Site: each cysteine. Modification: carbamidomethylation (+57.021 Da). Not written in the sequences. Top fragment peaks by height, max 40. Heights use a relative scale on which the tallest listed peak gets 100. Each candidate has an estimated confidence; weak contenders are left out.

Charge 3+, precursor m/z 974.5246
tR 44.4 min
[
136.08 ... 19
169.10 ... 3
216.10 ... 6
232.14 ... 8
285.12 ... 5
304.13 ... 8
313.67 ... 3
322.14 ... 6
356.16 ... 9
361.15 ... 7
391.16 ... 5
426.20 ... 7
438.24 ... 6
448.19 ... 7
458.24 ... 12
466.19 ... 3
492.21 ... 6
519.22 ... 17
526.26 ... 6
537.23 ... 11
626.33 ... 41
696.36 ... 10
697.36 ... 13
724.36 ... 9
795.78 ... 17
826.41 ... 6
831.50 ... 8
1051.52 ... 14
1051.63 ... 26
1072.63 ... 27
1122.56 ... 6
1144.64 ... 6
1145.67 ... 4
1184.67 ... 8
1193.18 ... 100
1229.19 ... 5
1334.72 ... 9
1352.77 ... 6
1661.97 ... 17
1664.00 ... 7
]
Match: YSQSAPGSPVSAQPVIMAVPPRPSSLVAK, 0.90
Modifications: none | Elemental formula: C130H213N35O39S | Calculated monoisotopic mass: 2920.5481 Da | Precursor error: +1.3 ppm | Source protein: Forkhead box protein K1 (FOXK1, P85037) | Protein's organism: Homo sapiens | Neutral mass: 2920.552 Da | Order taken from the database: Y1-S4, G7-S8, P9-Q13, P14-I16, M17-V19, P20-K29
Labelled peaks:
  1193.18 y24²⁺
  1072.63 y21²⁺
  1051.63 y10
  136.08 Imm-Y
  519.22 b5-H2O
  1661.97 y16
  537.23 b5
  831.50 y16²⁺
  1184.67 y24-NH3²⁺
  448.19 b4-H2O
  361.15 b3-H2O
  438.24 int PGSPV
  216.10 int SQ
  1352.77 y13
  1144.64 y23²⁺
  169.10 int AP
  466.19 b4

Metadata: Sample source (organism): Homo sapiens. The protease here was trypsin. Method used for fragmentation: HCD.